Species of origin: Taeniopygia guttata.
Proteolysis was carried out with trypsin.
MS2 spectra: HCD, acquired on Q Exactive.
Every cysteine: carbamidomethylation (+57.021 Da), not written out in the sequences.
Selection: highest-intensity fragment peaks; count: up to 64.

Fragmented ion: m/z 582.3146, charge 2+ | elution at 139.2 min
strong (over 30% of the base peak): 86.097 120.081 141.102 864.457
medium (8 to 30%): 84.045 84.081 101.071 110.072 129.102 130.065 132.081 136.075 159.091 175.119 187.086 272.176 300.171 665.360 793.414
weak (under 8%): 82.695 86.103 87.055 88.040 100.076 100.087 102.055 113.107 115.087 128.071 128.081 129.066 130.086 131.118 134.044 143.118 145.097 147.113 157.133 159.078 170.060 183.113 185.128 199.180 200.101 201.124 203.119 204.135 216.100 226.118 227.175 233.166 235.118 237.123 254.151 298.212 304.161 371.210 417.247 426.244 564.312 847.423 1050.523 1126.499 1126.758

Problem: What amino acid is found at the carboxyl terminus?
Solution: R (arginine).

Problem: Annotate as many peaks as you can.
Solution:
- 175.119: y1 +R
- 304.161: y2 +E
- 417.247: y3 +L
- 564.312: y4 +F
- 665.360: y5 +T
- 793.414: y6 +Q
- 864.457: y7 +A
- 1050.523: y8 +W
- 300.171: b2 +LW
- 371.210: b3 +A
- 847.423: y7-NH3
- 272.176: a2
- 200.101: internal AQ
- 84.045: imm E-H2O
- 86.097: imm L/I
- 101.071: imm Q
- 102.055: imm E
- 120.081: imm F
- 159.091: imm W

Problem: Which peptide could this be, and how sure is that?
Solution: LWAQTFLER - very high, 99%

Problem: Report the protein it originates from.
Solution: Integrin subunit alpha 8 (ITGA8, H0YSX9), residues 941 to 949.

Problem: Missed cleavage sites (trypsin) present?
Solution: There are none.

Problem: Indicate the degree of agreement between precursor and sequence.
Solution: With a calculated m/z of 582.3140, the error comes to +1.0 ppm.